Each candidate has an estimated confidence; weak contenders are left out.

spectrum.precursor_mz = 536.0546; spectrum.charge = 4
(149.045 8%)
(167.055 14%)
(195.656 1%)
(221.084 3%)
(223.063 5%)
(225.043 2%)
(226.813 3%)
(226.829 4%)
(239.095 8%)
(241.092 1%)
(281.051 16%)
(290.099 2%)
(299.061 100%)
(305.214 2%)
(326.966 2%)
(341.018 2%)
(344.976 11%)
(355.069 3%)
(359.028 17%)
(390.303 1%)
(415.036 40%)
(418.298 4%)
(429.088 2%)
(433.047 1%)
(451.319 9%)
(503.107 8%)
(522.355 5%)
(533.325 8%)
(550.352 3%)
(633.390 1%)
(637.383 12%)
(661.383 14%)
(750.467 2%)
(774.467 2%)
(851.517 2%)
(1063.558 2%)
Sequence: [TMTpro]-IDQLSSDVQTLN[Deamidated]AK[TMTpro], 99%
Elemental formula: C80[13C]14H159N19[15N]4O32
Error: +0.9 ppm
Share of listed intensity explained: 20%
Backbone bonds with an ion: 10 of 13
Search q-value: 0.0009
Neutral mass: 2140.189 Da
Order not fixed by the main ion series: S5-D7, V8-Q9
Assignments:
305.214,whole tag
390.303,a1+
418.298,b1+
451.319,y1+
522.355,y2+
533.325,b2+
633.390,a3+
637.383,y3+
661.383,b3+
750.467,y4+
774.467,b4+
851.517,y5+
1063.558,b7+

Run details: Enzyme: trypsin. Recorded on Orbitrap Fusion Lumos.